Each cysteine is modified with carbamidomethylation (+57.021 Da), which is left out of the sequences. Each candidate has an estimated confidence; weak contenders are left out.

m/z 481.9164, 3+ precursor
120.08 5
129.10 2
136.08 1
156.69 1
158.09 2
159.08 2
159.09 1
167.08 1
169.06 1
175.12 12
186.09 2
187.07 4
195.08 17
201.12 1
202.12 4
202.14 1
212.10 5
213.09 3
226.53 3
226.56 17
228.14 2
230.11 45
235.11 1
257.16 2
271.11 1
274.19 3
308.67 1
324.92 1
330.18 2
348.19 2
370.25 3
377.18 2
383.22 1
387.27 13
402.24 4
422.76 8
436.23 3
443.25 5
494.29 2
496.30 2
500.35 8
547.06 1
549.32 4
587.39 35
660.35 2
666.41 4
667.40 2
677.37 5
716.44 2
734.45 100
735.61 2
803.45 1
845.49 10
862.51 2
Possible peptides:
1) (pyro)-QETDAIHAVLAHR (90%)
Elemental formula: C62H98N20O20
Precursor error: +0.5 ppm
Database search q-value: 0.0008
From protein: Aminotransferase class I/classII large domain-containing protein (FOMPIDRAFT_1056176, S8DI93)
Explained peaks: 175.12: y_1; 402.24: y_7^2; 666.41: y_6; 213.09: a_2; 496.30: y_4; 158.09: y_1-17; 494.29: y_9^2; 803.45: y_7; 383.22: y_3
Probably co-isolated: TQFSIIVR [z=2] - 230.11: b_2; 274.19: y_2; 377.18: b_3; 387.27: y_3; 500.35: y_4; 587.39: y_5; 734.45: y_6; 862.51: y_7

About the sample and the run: The specimen is from Fomitopsis pinicola. Shotgun proteomics compared the brown-rot fungus Fomitopsis pinicola grown in solid-state culture on pine wood under normoxia (air) and anoxia (nitrogen). The aim was to characterise the molecular changes, including wood-degrading enzymes, induced by each atmosphere. Digestion enzyme: trypsin. The peptides were measured on Orbitrap Exploris 480.